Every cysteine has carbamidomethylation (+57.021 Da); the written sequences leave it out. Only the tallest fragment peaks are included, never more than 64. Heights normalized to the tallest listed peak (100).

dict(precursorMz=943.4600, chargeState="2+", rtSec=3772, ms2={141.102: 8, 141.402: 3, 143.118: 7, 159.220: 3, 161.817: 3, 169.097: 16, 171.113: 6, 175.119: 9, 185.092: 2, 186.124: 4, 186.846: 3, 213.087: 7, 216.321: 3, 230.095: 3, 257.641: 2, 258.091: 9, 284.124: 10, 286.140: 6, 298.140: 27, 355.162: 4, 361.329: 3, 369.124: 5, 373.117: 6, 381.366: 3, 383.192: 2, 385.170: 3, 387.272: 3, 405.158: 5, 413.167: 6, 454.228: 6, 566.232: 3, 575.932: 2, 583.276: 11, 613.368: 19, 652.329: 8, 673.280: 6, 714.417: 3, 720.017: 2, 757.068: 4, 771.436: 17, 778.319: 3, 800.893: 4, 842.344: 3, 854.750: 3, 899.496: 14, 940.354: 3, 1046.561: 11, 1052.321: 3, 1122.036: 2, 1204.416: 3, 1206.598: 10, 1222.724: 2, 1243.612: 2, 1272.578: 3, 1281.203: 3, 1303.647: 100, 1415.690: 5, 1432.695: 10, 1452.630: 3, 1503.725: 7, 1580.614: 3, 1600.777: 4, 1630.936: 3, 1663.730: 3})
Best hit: GLDPAEPCFQGTPELVR
Estimated confidence: high
Next best: none
Precursor error: +0.8 ppm
Bonds covered: 13 of 16
Protein: Pancreatic triacylglycerol lipase (PNLIP, P16233)
Location: 191-207
Neutral mass: 1884.905 Da
Stretches of unproven order: G1-L2, P13-E14, L15-V16
Fragment assignments:
y1	175.119
y3	387.272
y5	613.368
y6	714.417
y7	771.436
y8	899.496
y9	1046.561
y10	1206.598
y11	1303.647
y11^2+	652.329
y12	1432.695
y13	1503.725
y14	1600.777
y14^2+	800.893
b2	171.113
b3	286.140
b4	383.192
b5	454.228
b6	583.276
a2	143.118
int(PA-28)	141.102
int(PA)	169.097
int(DP-28)	185.092
int(DP)	213.087
int(PC-28)	230.095
int(PC)	258.091
int(DPA)	284.124
int(PAE)	298.140
int(GTPE)	385.170
int(PCF)	405.158
int(DPAE)	413.167

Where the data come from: The sample material stems from Homo sapiens. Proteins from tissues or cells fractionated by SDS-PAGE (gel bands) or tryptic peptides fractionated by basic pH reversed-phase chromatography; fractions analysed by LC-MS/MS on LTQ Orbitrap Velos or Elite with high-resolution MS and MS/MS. Conditions of this sample: clinical group: histologically normal; time: adult; material: pancreas; extract: basic reversed-phase peptide fractionation; method: basic reversed-phase fractionation, LTQ Orbitrap Elite; fraction: 05. The spectra were recorded with HCD fragmentation.